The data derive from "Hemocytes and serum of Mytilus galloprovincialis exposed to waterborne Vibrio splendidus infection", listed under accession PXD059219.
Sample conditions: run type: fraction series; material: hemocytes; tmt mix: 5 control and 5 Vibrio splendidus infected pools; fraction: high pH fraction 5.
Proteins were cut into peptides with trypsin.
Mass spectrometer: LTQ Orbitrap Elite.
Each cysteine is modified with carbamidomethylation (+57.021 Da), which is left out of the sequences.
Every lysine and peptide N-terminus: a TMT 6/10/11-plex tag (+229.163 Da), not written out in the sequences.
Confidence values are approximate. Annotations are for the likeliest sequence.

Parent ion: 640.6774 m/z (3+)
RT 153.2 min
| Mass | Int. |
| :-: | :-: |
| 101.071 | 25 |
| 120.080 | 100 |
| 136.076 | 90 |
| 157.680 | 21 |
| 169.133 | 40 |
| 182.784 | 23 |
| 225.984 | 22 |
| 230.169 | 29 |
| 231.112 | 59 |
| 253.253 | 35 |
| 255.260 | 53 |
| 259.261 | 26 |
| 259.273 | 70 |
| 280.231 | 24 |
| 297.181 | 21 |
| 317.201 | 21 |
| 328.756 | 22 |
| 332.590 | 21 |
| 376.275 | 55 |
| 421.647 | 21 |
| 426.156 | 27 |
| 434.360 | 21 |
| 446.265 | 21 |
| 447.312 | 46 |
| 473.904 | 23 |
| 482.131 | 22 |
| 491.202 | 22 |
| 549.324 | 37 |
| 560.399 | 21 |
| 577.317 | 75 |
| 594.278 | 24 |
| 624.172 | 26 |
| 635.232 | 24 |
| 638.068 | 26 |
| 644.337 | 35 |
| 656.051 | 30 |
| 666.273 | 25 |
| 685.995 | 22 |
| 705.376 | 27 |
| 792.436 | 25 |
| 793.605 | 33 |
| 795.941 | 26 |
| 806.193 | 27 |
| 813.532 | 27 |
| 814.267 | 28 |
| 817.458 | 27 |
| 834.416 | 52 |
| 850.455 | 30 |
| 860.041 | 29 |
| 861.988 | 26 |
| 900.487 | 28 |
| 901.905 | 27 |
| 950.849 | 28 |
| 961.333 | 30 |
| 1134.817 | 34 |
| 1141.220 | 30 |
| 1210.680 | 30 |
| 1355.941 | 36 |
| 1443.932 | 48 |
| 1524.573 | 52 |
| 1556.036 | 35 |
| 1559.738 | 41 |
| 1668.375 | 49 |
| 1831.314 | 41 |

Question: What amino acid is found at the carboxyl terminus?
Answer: K (lysine).

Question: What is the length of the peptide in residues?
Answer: The peptide is 12 residues long.

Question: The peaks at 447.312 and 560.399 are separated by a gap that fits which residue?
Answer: The residue matching the gap of 113.087 is leucine or isoleucine (L/I), residue mass 113.084.

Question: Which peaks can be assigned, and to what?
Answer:
ion	m/z
y1+ +K	376.275
y2+ +A	447.312
y3+ +L	560.399
b1+ +S	317.201
b3+ +PY	577.317
b4+ +Q	705.376
b5+ +E	834.416
a3+	549.324
imm Q	101.071
imm F	120.080
imm Y	136.076
tag ion	230.169

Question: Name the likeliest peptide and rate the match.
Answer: SPYQEFTDYLAK
Conf.: 0.99